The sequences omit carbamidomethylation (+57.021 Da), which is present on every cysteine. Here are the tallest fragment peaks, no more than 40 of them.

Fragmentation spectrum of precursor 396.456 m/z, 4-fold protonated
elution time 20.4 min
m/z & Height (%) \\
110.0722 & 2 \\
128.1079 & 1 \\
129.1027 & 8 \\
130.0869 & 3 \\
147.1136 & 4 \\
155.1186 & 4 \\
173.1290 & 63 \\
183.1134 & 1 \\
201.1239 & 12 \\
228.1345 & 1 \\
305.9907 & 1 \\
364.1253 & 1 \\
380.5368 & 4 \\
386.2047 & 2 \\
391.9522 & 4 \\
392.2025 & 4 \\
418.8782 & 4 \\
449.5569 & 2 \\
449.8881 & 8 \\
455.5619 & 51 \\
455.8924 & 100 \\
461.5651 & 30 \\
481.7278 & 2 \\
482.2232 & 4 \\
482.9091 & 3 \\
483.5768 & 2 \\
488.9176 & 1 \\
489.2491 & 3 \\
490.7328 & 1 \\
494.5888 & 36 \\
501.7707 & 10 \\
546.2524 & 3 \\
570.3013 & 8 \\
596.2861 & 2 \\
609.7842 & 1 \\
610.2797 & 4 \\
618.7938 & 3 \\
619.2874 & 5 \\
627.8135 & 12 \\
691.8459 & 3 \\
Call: TVQDHSQIRDQQK
Conf.: 99%
Molecular formula: C64H107N23O24
Monoisotopic mass: 1581.7859 Da
Explained intensity: 51%
Backbone bonds with an ion: 6 of 12
Protein: Zinc finger CW-type PWWP domain protein 1 (ZCWPW1, Q9H0M4)
Residues: 232-244
Annotated peaks: 173.1290: a2; 494.5888: y12^3; 461.5651: y11^3; 201.1239: b2; 627.8135: y10^2; 501.7707: y8^2; 129.1027: y1-H2O; 570.3013: y9^2; 418.8782: y10^3; 380.5368: y9^3; 147.1136: y1; 391.9522: prec-H2O^4; 392.2025: prec-NH3^4; 691.8459: y11^2; 130.0869: y1-NH3; 386.2047: y3-NH3; 110.0722: imm H; 228.1345: int VQ; 183.1134: b2-H2O

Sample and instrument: The sample was sourced from Homo sapiens. Peptides were generated by digestion with trypsin. Ion dissociation was performed by HCD.